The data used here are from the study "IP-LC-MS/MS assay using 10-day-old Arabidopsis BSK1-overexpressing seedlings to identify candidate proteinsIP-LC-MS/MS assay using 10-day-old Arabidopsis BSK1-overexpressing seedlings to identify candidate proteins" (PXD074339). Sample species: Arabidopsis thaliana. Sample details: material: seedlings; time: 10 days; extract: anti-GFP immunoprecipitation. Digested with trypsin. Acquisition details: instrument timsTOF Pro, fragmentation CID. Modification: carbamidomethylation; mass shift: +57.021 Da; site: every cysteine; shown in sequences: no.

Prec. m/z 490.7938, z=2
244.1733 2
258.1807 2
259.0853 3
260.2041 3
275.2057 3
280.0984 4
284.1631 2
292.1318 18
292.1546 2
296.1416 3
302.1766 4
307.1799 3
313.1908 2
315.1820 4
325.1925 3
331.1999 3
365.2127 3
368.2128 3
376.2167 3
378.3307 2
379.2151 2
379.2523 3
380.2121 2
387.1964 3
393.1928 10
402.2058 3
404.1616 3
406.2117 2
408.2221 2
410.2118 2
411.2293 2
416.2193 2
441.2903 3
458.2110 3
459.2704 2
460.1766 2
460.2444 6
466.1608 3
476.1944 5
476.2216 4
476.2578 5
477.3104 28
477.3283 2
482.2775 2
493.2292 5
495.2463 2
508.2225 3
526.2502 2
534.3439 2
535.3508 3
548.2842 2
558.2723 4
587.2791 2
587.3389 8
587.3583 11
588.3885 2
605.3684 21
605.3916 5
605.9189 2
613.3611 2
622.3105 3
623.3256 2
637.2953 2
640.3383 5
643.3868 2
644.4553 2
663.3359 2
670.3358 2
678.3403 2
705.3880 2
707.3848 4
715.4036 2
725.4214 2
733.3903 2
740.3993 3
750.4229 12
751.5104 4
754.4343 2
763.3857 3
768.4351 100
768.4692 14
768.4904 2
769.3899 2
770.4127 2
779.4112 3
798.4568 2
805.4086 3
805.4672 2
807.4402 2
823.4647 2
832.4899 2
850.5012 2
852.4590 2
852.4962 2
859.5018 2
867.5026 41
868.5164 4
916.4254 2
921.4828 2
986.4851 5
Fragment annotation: 275.2057 -> y2 +KK, 477.3104 -> y4 +TT, 605.3684 -> y5 +Q, 768.4351 -> y6 +Y, 867.5026 -> y7 +V, 258.1807 -> y2-NH3, 587.3583 -> y5-H2O, 750.4229 -> y6-H2O, 482.2775 -> prec-NH3^2, 292.1318 -> internal YQ, 313.1908 -> internal TTK-H2O, 331.1999 -> internal TTK
Best candidate: LVYQTTKK
How sure: 0.99
Could also be: none found
Modifications: none | Theoretical neutral mass: 979.5702 Da | Precursor error: +2.9 ppm | Share of listed intensity explained: 49% | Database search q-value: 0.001 | Order not fixed by the main ion series: none